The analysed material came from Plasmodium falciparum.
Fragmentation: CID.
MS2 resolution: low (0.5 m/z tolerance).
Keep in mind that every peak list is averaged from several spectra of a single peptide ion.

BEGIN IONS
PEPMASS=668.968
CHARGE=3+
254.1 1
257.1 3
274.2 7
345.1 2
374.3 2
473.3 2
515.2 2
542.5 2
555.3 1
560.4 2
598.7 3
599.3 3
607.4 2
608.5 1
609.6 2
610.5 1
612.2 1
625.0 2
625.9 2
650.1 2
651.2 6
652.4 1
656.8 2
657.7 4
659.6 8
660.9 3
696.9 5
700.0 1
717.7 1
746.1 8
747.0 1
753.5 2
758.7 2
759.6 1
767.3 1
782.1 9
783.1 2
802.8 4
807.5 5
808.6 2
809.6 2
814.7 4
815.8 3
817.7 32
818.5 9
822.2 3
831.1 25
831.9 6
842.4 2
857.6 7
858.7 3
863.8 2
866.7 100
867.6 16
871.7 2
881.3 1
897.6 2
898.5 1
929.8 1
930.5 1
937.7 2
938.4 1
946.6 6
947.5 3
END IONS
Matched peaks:
y10^2+ 607.4
y12^2+ +NY 746.1
y14^2+ +GI 831.1
y15^2+ +A 866.7
y16^2+ +C[+57.0215] 946.6
b2 +LC[+57.0215] 274.2
b3 +A 345.1
y12-H3PO4^2+ 696.9
y14-H3PO4^2+ 782.1
y15-H3PO4^2+ 817.7
Best match: LC[+57.0215]AGINYFSHS[+79.9663]DSVINK, 0.50; LC[+57.0215]AGINYFSHSDS[+79.9663]VINK, 0.40; LC[+57.0215]AGINYFS[+79.9663]HSDSVINK, 0.10
Same sequence; the site is what is uncertain.